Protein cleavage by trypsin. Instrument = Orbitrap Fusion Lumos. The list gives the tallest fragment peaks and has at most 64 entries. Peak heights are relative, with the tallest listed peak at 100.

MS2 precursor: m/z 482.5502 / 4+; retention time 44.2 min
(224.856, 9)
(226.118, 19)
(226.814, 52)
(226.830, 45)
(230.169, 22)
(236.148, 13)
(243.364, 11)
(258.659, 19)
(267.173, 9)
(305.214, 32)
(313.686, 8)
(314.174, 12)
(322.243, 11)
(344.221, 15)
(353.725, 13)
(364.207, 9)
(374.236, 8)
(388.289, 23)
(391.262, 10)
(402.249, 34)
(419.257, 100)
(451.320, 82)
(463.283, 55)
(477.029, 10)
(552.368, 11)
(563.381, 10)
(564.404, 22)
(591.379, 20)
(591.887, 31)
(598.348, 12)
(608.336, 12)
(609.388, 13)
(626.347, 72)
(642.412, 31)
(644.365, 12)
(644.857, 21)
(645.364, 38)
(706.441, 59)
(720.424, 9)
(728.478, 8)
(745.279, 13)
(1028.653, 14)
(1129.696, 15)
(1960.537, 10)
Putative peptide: [+304.2071]-NPQTGK[+304.2071]EIK[+304.2071] 0.99
Mods: a TMTpro tag on the N-terminus, a TMTpro tag on K6 and a TMTpro tag on K9
Calculated monoisotopic mass: 1926.1720 Da
Precursor neutral mass: 1926.172 Da
Order taken from the database: K6-E7
Explained peaks:
b1	419.26
y1	451.32
y7 2+	706.44
cleaved tag	305.21
y6 2+	642.41
y5 2+	591.89
y2	564.40
internal-TGK[+304.2071]	591.38
internal-PQ	226.12
y7 4+	353.73
b3	644.37
a1	391.26
y4 2+	563.38
internal-TGK[+304.2071]E	720.42